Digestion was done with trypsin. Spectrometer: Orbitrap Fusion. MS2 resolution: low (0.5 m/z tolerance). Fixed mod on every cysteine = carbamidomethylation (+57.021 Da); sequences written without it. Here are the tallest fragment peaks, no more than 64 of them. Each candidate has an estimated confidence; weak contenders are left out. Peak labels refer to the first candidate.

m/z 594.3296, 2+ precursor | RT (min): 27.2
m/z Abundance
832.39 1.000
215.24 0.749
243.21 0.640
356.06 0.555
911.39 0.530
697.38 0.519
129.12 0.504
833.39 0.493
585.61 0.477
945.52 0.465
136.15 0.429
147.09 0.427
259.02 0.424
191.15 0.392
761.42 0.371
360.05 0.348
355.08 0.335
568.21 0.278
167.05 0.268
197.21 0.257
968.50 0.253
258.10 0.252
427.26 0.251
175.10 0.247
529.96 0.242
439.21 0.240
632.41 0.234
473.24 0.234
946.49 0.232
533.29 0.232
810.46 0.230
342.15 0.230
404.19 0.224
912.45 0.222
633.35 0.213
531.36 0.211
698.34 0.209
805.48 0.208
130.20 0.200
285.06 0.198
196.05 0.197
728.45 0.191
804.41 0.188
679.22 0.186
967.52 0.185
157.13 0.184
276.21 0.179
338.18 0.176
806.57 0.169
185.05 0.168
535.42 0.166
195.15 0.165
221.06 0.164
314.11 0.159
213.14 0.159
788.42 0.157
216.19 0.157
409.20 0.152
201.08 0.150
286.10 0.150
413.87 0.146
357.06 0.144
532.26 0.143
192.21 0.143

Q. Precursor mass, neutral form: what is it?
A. A neutral mass of 1186.645 Da follows from (m/z − 1.00728) × 2.

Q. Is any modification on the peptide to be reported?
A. No.

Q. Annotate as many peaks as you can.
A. 147.09 is y1+ +K, 276.21 is y2+ +E, 404.19 is y3+ +K, 533.29 is y4+ +E, 632.41 is y5+ +V, 761.42 is y6+ +E, 832.39 is y7+ +A, 945.52 is y8+ +I, 473.24 is y8++, 529.96 is y9++ +L, 243.21 is b2+ +EL, 427.26 is b4+ +IA, 129.12 is y1-H2O+, 258.10 is y2-H2O+, 338.18 is b3-H2O+, 409.20 is b4-H2O+, 215.24 is a2+, 585.61 is prec-H2O++, 833.39 is y7+ isotope, 946.49 is y8+ isotope

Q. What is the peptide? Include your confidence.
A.
1) ELIAEVEKEK (prob. 99%)

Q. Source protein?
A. S5 DRBM domain-containing protein (At1g64880, A0A178WD24), residues 82 to 91 (other genes whose proteins hold it: 2).

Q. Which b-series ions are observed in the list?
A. b2 and b4.

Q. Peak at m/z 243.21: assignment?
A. The identity of the m/z 243.21 peak is b2+: the first 2 residues (EL), charge 1+.